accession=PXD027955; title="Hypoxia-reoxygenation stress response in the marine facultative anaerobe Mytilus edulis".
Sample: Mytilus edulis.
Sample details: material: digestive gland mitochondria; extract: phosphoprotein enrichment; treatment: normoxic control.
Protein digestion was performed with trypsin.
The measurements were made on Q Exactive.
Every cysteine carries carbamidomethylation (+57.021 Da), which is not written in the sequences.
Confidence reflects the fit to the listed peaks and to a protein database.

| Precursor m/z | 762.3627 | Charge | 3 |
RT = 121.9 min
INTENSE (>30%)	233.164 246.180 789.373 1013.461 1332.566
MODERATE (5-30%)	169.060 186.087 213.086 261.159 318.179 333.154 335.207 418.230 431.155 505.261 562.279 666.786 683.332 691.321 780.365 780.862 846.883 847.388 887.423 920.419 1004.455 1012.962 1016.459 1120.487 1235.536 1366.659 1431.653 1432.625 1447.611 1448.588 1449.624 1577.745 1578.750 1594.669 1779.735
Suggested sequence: LFGQFDPDLERFEEGSGDVK, probability 99%
Elemental formula: C102H149N25O35
Calculated mass: 2284.0648 Da
Cleavages seen: 10 of 19
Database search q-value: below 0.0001
Source protein: oxoglutarate dehydrogenase (succinyl-transferring) (MEDL_47223, A0A8S3TLU8)
Location: 83-102
Organism: Mytilus edulis
Measured neutral mass: 2284.066 Da
Residues the ladder does not order: L1-F2, Q4-F5, P7-D8, L9-E13, G17-D18, V19-K20
Interpreted peaks:
789.37 → y14++
233.16 → a2
246.18 → y2
1013.46 → y18++ isotope
1012.96 → y18++
920.42 → b8
261.16 → b2
683.33 → y12++
186.09 → GQ internal
1578.75 → y14 isotope
1577.75 → y14
562.28 → y6
333.15 → FGQ internal
847.39 → y15++ isotope
1016.46 → b9-NH3
846.88 → y15++
1235.54 → y11-NH3
780.86 → y14-NH3++
213.09 → DP internal
418.23 → y4
780.37 → y14-H2O++
691.32 → y7
318.18 → b3
1004.46 → y18-NH3++
505.26 → y5